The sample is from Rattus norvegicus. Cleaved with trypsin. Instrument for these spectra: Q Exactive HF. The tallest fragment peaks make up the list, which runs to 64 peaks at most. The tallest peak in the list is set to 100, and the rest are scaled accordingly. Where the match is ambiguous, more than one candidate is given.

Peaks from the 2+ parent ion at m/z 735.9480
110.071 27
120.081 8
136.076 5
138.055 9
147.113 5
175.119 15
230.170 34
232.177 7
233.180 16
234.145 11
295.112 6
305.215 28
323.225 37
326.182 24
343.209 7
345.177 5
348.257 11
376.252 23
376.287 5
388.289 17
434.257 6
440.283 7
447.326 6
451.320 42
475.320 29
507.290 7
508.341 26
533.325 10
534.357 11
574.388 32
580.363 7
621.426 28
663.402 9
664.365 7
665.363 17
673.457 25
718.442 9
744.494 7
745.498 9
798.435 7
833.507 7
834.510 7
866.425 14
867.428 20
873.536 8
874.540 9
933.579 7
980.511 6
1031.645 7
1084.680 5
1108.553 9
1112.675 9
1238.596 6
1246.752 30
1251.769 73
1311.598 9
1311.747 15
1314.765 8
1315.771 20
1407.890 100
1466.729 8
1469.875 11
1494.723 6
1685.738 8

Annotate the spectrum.
y1 +K[+304.2071] 451.32 | y4 +AEM[+15.9949] 798.44 | b1 +[+304.2071]-A 376.25 | b2 +V 475.32 | b3 +V 574.39 | b4 +V 673.46 | b5 +A 744.49 | b6 +E 873.54 | y2-CH4SO 534.36 | y3-CH4SO 663.40 | y5-CH4SO 833.51 | y7-CH4SO 1031.65 | a1 348.26 | a2 447.33 | cleaved tag 305.22

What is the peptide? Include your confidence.
1. [+304.2071]-AVVVAEM[+15.9949]K[+304.2071] [0.99]

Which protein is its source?
Argininosuccinate lyase (Asl, P20673), residues 394 to 401.

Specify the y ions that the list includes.
y1 and y4.